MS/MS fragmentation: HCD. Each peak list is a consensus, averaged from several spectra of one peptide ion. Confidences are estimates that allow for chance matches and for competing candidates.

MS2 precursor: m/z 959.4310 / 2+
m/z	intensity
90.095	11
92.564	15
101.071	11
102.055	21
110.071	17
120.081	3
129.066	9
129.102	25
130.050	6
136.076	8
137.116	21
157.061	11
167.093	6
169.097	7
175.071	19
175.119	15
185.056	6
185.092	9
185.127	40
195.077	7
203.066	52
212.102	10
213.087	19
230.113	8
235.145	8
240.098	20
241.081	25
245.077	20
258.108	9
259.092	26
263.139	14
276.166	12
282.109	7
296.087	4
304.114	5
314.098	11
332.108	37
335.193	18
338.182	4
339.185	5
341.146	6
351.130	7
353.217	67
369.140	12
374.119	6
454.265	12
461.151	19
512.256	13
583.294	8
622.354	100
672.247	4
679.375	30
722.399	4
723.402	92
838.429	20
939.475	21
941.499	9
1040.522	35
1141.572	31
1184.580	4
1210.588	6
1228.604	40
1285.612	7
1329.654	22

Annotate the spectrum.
{"185.127": "y1", "353.217": "y3", "454.265": "y4", "622.354": "y6", "723.402": "y7", "838.429": "y8", "939.475": "y9", "1040.522": "y10", "1141.572": "y11", "1228.604": "y12", "1329.654": "y13", "203.066": "b2", "332.108": "b3", "461.151": "b4", "512.256": "y10-NH3 2+", "1210.588": "y12-H2O", "185.056": "b2-H2O", "314.098": "b3-H2O", "672.247": "b6-H2O", "175.071": "a2", "304.114": "a3", "169.097": "int. PA", "212.102": "int. QT-H2O", "230.113": "int. QT", "240.098": "int. EQ-H2O", "241.081": "int. EE-H2O", "245.077": "int. DE", "258.108": "int. EQ", "259.092": "int. EE", "374.119": "int. DEE", "101.071": "immonium Q", "102.055": "immonium E"}

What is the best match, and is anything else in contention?
  SDEEQTSTTTDTPATPAR[Label:13C(6)15N(4)]: high, 99%